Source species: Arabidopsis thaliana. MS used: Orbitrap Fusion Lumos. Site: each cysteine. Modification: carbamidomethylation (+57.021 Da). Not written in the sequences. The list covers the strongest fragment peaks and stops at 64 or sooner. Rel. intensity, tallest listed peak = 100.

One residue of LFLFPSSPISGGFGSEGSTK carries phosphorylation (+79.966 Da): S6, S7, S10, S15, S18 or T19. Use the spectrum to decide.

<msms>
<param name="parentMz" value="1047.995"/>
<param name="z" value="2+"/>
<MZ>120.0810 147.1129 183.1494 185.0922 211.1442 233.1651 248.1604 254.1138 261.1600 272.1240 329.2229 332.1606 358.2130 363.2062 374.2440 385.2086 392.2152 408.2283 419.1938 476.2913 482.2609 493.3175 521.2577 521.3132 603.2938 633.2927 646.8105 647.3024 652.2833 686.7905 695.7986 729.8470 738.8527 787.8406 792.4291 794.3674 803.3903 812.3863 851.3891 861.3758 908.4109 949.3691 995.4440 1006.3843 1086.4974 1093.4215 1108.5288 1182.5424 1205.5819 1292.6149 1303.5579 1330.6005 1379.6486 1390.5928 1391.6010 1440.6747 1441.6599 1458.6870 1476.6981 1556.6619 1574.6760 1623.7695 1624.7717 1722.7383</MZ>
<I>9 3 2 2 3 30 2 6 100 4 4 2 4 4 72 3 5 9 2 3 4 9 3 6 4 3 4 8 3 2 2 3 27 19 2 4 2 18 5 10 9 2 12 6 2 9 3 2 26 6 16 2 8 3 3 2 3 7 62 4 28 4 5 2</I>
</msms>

Take y4 at 392.2152 and y5 at 521.2577: this evidence fits S15 and not S18. Localization to S15 is in line with y2 at 248.1604, y4 at 392.2152 and y5 at 521.2577; localization to T19 is not. S15 fits y9 at 949.3691 and y10 at 1006.3843; the alternative, S10, fails to. The modified residue is S15: LFLFPSSPISGGFGS(+79.97)EGSTK.

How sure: secure, 99%
Fragment assignments: imm F = 120.0810; y1 = 147.1129; int. PI-CO = 183.1494; int. PS = 185.0922; int. PI = 211.1442; a2 = 233.1651; y2 = 248.1604; int. PSS-H2O = 254.1138; b2 = 261.1600; int. PSS = 272.1240; int. FPS = 332.1606; int. LFP = 358.2130; b3 = 374.2440; int. SSPI = 385.2086; y4 = 392.2152; int. FLF = 408.2283; int. FPSS = 419.1938; int. PSSPI = 482.2609; a4 = 493.3175; y5 = 521.2577; b4 = 521.3132; y13-H3PO4++ = 603.2938; y14-H3PO4++ = 646.8105; y7-H3PO4 = 647.3024; y13++ = 652.2833; y14-H2O++ = 686.7905; y14++ = 695.7986; y16-H3PO4++ = 738.8527; y16++ = 787.8406; b7 = 792.4291; y8-H3PO4 = 794.3674; y17-H3PO4++ = 812.3863; y9-H3PO4 = 851.3891; y17++ = 861.3758; y10-H3PO4 = 908.4109; y9 = 949.3691; y11-H3PO4 = 995.4440; y10 = 1006.3843; y11 = 1093.4215; y12-H3PO4 = 1108.5288; y13-H3PO4 = 1205.5819; y14-H3PO4 = 1292.6149; y13 = 1303.5579; y15-H3PO4 = 1379.6486; y14 = 1390.5928; y14 M+1 = 1391.6010; y17-H3PO4 = 1623.7695; y17-H3PO4 M+1 = 1624.7717